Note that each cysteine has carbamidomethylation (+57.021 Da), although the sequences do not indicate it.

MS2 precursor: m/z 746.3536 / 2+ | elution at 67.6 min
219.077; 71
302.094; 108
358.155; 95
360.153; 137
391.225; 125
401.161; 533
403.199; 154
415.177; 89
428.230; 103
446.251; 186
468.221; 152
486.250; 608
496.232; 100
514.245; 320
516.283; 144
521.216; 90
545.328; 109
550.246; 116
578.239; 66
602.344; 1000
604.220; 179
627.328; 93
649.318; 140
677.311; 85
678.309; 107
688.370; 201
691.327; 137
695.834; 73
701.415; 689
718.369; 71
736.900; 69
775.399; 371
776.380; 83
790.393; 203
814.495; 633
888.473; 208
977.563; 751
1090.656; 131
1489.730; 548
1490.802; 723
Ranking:
  DMIEDISTALNNR: highly likely
Calculated mass: 1490.7035 Da | Share of listed intensity explained: 15% | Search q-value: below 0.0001 | Precursor neutral mass: 1490.693 Da | Order taken from the database: D1-I3, E4-D5, T8-A9, N11-R13
Annotated peaks: 775.40 (y7), 888.47 (y8), 688.37 (y6), 604.22 (b5), 403.20 (y3), 516.28 (y4), 360.15 (b3), 219.08 (a2)

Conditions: Proteins were cut into peptides with trypsin.